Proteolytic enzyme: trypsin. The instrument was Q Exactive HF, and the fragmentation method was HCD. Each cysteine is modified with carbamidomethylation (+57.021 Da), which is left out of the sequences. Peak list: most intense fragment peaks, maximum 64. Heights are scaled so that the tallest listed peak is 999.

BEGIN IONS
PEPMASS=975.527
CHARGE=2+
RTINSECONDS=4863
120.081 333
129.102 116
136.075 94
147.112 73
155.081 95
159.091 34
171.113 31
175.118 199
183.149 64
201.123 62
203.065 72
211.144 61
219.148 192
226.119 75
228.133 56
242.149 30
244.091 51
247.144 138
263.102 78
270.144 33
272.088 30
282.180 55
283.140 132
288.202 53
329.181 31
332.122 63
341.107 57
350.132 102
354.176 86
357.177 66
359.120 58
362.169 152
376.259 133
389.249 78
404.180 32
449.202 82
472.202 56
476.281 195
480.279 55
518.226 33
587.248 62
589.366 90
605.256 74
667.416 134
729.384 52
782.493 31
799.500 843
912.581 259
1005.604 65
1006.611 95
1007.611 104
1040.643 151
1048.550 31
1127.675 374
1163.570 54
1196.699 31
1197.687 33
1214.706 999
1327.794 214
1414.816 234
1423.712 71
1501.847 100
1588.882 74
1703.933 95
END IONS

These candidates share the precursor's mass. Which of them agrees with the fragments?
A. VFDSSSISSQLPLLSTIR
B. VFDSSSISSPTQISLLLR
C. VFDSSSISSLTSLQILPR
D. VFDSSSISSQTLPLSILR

A, sequence VFDSSSISSQLPLLSTIR.

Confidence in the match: near certain, 99%
Ion assignments:
  175.12 y1
  288.20 y2
  389.25 y3
  476.28 y4
  589.37 y5
  799.50 y7
  912.58 y8
  1040.64 y9
  1127.68 y10
  1214.71 y11
  1327.79 y12
  1414.82 y13
  1501.85 y14
  1588.88 y15
  247.14 b2
  362.17 b3
  449.20 b4
  1196.70 y11-H2O
  1197.69 y11-NH3
  518.23 b5-H2O
  605.26 b6-H2O
  219.15 a2
  183.15 int(LP-CO)
  201.12 int(SI)
  203.07 int(DS)
  211.14 int(LP)
  242.15 int(QL)
  263.10 int(FD)
  329.18 int(SQL)
  332.12 int(FDS-H2O)
  350.13 int(FDS)
  120.08 imm. F